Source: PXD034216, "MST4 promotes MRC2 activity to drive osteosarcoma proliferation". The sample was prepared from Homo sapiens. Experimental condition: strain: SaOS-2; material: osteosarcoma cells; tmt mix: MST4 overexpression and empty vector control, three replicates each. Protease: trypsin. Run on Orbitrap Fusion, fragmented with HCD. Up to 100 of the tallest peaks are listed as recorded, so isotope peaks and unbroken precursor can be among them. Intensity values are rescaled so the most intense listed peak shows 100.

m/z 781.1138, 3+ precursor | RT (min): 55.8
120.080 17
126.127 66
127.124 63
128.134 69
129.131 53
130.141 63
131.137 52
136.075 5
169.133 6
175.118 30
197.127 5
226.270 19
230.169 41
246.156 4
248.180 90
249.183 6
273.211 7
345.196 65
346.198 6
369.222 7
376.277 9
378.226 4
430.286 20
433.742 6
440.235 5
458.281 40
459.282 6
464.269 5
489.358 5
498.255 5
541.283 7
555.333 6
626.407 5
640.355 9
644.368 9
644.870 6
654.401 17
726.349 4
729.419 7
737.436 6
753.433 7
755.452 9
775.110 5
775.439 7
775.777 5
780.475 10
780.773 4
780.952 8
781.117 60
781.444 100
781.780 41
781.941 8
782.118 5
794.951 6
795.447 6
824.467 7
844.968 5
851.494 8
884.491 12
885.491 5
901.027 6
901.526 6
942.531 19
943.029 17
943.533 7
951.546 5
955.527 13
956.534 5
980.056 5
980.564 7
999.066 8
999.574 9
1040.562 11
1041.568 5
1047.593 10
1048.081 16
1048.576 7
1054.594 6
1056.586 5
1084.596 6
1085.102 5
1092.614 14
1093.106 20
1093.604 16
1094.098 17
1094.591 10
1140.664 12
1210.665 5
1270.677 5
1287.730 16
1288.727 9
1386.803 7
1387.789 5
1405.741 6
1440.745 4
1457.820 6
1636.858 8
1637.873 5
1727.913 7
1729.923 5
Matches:
#1 TK[+229.1629]DLPVTEAVFSALVTGHAR (prob. 40%)
Precursor neutral mass: 2340.320 Da
Annotated peaks: 120.080: imm. F, 126.127: tag reporter, 127.124: tag reporter, 128.134: tag reporter, 129.131: tag reporter, 130.141: tag reporter, 131.137: tag reporter, 175.118: y1, 230.169: intact tag, 246.156: y2, 440.235: y4, 498.255: PVTEA internal, 541.283: y5, 640.355: y6, 753.433: y7, 775.110: prec-H2O³⁺, 775.439: prec-H2O³⁺ M+1, 775.777: prec-H2O³⁺ M+2, 794.951: b13²⁺, 795.447: b13²⁺ M+1, 824.467: y8, 851.494: b14²⁺, 884.491: y17²⁺, 901.027: b15²⁺, 901.526: b15²⁺ M+1, 942.531: b16-H2O²⁺, 943.029: b16-H2O²⁺ M+1, 943.533: b16-H2O²⁺ M+2, 951.546: b16²⁺, 980.056: b17²⁺, 980.564: b17²⁺ M+1, 1040.562: y10-H2O, 1041.568: y10-H2O M+1, 1210.665: y12-H2O, 1440.745: y14-H2O, 1636.858: y16-H2O, 1637.873: y16-H2O M+1